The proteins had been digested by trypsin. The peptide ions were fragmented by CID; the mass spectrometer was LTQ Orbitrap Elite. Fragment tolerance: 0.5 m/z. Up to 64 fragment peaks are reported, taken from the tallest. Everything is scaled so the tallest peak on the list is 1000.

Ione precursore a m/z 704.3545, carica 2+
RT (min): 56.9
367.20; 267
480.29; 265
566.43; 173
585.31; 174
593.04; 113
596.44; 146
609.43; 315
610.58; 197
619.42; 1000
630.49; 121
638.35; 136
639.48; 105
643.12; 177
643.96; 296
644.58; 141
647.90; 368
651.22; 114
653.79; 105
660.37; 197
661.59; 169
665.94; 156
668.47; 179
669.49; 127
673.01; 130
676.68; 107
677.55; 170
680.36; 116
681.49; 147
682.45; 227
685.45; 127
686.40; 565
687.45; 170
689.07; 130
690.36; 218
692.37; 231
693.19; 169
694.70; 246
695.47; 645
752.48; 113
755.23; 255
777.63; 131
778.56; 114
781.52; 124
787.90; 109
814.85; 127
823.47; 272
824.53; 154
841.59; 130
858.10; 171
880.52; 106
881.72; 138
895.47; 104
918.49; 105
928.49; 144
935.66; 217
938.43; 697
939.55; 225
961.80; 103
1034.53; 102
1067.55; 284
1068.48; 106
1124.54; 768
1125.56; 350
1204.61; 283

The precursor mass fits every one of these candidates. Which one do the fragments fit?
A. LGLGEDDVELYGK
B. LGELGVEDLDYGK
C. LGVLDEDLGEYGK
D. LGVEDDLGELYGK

Option A. Matched b and y ions per candidate: 12 for A, 5 for B, 6 for C and 8 for D.

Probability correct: 99%
Ion assignments:
ion	m/z
y3	367.20
y4	480.29
b6	585.31
y5	609.43
y11++	619.42
y12++	647.90
y6-H2O	690.36
prec-H2O++	695.47
y7	823.47
y7 13C	824.53
b9	928.49
y8	938.43
y8 13C	939.55
y9	1067.55
y9 13C	1068.48
y10	1124.54
y10 13C	1125.56
b11	1204.61